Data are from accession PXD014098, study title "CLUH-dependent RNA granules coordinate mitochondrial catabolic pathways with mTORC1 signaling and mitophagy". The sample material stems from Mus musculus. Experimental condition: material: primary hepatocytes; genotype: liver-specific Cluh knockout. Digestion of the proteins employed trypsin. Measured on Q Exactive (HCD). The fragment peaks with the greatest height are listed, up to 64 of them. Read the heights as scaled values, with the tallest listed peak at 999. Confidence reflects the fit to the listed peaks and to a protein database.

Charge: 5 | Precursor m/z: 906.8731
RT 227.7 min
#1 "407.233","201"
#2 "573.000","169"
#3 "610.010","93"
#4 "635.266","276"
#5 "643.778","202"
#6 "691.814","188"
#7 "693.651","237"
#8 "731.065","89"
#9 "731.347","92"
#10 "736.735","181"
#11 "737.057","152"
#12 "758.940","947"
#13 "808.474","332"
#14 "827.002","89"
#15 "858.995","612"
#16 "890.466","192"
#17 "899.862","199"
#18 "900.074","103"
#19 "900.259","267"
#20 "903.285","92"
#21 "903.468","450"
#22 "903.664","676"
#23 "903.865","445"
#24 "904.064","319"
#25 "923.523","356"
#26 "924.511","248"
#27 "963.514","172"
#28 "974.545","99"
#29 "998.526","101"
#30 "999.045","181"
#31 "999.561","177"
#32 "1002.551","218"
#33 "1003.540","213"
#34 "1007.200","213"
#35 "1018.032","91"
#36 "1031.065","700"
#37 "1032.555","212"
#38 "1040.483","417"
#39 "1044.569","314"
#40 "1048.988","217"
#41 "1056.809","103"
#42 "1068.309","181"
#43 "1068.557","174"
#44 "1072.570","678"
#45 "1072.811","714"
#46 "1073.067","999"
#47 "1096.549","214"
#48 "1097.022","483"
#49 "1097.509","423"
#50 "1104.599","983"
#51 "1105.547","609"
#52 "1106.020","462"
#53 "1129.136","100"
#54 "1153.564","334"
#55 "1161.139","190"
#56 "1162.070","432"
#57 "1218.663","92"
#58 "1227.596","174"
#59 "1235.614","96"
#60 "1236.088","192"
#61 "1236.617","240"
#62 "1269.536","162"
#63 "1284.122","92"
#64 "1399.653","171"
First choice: QDPLSHFNMDTLLMTTHNLLFGGTETVGTTLRHAFLILM[Oxidation]K, 0.90
PTMs: oxidation on M39 | Chemical formula: C202H321N53O59S3 | Precursor error: +8.4 ppm | Intensity explained: 55% | Protein: Cytochrome P450 2F2 (Cyp2f2, P33267) | Protein positions: 277-316 | Protein's organism: Mus musculus
Assigned peaks: y3 +LM[Oxidation]K 407.233; y13^2 758.940; y14^2 +V 808.474; y15^2 +T 858.995; y15^3 573.000; y16^2 +E 923.523; y18^2 +GT 1002.551; y19^2 +G 1031.065; y20^2 +F 1104.599; y20^3 736.735; y21^2 +L 1161.139; y28^3 1044.569; b11^2 643.778; b12 +L 1399.653; b18^2 1048.988; b20^2 +LL 1162.070; b21^2 +F 1235.614; y15-64^2 827.002; y21-64^2 1129.136; b11-17 1269.536; b11-17^2 635.266; b12-17^2 691.814; b18-17^2 1040.483; b19-17^2 1097.022; b20-17^2 1153.564; b23-17^2 1284.122; p-17^5 903.468; p-17^5 M+1 903.664; p-17^5 M+2 903.865; p-17^5 M+3 904.064